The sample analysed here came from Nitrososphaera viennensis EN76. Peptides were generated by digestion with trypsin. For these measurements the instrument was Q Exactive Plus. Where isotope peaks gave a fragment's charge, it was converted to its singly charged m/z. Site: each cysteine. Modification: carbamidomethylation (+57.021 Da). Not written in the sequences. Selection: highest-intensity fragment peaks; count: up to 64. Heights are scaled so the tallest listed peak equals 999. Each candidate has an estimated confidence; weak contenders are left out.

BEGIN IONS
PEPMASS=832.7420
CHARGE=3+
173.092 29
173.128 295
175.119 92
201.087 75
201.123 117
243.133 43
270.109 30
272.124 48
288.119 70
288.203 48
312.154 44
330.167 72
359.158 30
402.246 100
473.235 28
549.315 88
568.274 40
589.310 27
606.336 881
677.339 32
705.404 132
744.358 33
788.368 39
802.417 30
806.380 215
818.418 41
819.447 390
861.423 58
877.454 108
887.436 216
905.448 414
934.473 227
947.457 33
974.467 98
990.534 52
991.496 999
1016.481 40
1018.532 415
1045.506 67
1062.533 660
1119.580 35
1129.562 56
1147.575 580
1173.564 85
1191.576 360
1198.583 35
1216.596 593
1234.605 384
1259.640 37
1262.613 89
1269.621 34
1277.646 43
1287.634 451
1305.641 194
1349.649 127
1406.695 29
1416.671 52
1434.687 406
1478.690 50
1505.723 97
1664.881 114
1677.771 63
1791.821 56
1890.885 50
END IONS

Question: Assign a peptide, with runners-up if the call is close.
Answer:
1. SIETHHTVLESAEAGDNVGFNLR, 99%

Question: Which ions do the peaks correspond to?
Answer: y1 175.119; y2 288.203; y3 402.246; y4 549.315; y5 606.336; y6 705.404; y7 819.447; y8 934.473; y9 991.496; y10 1062.533; y11 1191.576; y12 1262.613; y13 1349.649; y14 1478.690; b2 201.123; b3 330.167; b5 568.274; b7 806.380; b8 905.448; b9 1018.532; b10 1147.575; b11 1234.605; b12 1305.641; b13 1434.687; b14 1505.723; b16 1677.771; b17 1791.821; b18 1890.885; y5-NH3 589.310; y7-NH3 802.417; y10-NH3 1045.506; y11-H2O 1173.564; b3-H2O 312.154; b7-H2O 788.368; b8-H2O 887.436; b10-H2O 1129.562; b11-H2O 1216.596; b12-H2O 1287.634; b13-H2O 1416.671; b14-H2O++ 744.358; a2 173.128; a8 877.454; a9 990.534; a10 1119.580; a12 1277.646; a13 1406.695; int(AE-CO) 173.092; int(AE) 201.087; int(IE) 243.133; int(ESA-H2O) 270.109; int(AEA) 272.124; int(ESA) 288.119; int(SAEA) 359.158

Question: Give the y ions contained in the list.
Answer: y1, y2, y3, y4, y5, y6, y7, y8, y9, y10, y11, y12, y13 and y14.

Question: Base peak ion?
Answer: m/z 991.496 is identified as y9, representing the last 9 residues (GDNVGFNLR), charge 1+.

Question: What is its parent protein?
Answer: Elongation factor 1-alpha (ef1a, A0A060HQ54), residues 279 to 301.

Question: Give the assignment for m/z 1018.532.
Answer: The identity of the m/z 1018.532 peak is b9: the first 9 residues (SIETHHTVL), charge 1+.